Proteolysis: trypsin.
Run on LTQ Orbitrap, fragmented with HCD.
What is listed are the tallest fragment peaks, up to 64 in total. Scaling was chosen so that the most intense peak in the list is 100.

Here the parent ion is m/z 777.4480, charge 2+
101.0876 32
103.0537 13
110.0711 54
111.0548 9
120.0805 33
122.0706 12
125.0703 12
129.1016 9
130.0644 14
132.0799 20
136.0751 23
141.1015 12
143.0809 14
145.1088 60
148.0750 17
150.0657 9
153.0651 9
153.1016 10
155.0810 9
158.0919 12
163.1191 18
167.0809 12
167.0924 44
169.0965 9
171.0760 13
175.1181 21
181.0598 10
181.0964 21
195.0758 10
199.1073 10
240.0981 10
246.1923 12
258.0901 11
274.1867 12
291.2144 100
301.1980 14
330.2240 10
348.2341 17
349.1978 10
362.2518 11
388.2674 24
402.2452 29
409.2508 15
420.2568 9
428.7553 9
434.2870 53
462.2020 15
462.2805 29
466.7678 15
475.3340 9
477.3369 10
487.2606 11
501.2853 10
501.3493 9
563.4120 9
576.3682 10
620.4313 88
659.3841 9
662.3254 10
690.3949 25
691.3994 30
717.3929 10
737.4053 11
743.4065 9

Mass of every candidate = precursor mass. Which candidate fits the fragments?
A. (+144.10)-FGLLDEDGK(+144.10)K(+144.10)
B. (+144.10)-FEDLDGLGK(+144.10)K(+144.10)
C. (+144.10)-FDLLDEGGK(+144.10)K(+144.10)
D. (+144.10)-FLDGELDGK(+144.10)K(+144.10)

A, (+144.10)-FGLLDEDGK(+144.10)K(+144.10).

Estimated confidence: very high, 99%
Fragment matches: 120.0805 (immonium F) | 145.1088 (whole tag) | 274.1867 (y1-NH3) | 291.2144 (y1) | 349.1978 (b2) | 434.2870 (a3) | 462.2805 (b3) | 563.4120 (y2) | 620.4313 (y3) | 690.3949 (b5)